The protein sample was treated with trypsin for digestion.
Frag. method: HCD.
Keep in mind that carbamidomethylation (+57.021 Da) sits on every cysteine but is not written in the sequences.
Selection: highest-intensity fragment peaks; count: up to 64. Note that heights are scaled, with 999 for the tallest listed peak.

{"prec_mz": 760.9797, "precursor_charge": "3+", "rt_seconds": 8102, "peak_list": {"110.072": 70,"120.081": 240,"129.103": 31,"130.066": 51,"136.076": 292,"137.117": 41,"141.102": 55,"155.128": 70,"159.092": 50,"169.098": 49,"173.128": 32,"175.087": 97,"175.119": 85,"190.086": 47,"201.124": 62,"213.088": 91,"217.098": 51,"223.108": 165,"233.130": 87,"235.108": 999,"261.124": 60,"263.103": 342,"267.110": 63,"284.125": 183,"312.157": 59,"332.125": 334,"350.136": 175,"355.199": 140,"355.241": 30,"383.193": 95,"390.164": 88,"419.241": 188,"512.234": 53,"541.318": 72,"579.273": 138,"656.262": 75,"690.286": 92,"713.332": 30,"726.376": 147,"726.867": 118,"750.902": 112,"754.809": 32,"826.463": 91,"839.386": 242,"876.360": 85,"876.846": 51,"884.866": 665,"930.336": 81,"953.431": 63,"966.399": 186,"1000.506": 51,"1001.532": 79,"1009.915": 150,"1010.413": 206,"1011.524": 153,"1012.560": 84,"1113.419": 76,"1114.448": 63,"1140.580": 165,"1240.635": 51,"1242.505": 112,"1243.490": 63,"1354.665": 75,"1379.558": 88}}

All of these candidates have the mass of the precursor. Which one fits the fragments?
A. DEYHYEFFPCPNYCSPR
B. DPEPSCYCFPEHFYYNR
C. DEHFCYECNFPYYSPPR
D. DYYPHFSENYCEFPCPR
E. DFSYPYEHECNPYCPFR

E = DFSYPYEHECNPYCPFR. Totals of matched b and y ions: 1 for A, 2 for B, 2 for C, 3 for D and 14 for E.

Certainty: confident
Fragment matches:
imm H	110.072
imm F	120.081
imm Y	136.076
y1	175.119
int. YP-28	233.130
a2	235.108
int. YP	261.124
b2	263.103
int. EH	267.110
b3-18	332.125
b3	350.136
int. PYE	390.164
y3	419.241
y4	579.273
y10^2+	690.286
y11^2+	754.809
y6	839.386
y13-17^2+	876.360
y13^2+	884.866
y7	953.431
y14^2+	966.399
y15^2+	1009.915
y15^2+ M+1	1010.413
y9	1242.505
y10	1379.558